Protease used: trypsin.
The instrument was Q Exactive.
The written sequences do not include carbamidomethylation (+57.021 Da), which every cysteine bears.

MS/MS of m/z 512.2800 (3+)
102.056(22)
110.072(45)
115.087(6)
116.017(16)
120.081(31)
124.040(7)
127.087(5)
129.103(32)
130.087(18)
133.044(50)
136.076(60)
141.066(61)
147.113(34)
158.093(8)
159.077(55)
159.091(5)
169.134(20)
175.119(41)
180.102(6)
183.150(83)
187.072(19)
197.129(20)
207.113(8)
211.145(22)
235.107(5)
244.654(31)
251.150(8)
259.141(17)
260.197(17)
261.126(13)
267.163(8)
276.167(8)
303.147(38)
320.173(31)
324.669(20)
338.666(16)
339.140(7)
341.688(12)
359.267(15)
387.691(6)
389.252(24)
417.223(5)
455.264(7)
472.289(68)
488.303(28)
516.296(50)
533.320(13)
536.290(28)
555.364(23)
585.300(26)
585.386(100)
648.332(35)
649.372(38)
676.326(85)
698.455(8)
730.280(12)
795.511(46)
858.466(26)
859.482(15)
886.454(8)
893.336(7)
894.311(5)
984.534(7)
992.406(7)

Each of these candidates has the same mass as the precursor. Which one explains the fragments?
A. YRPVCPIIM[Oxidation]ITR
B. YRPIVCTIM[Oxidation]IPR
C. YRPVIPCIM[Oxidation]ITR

A. Ion types: b and y; matched: 11 for A, 3 for B and 9 for C.

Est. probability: 99%
Annotation:
* 676.326 = b5
* 472.289 = y4-64
* 136.076 = Imm-Y
* 133.044 = Imm-C(cam)
* 516.296 = b4
* 795.511 = y7-64
* 175.119 = y1
* 649.372 = y5
* 303.147 = b2-17
* 648.332 = a5
* 320.173 = b2
* 536.290 = y4
* 488.303 = a4
* 858.466 = a7
* 389.252 = y3
* 259.141 = y2-17
* 338.666 = b5^2
* 698.455 = y6-64
* 276.167 = y2
* 886.454 = b7
* 158.093 = y1-17
* 417.223 = b3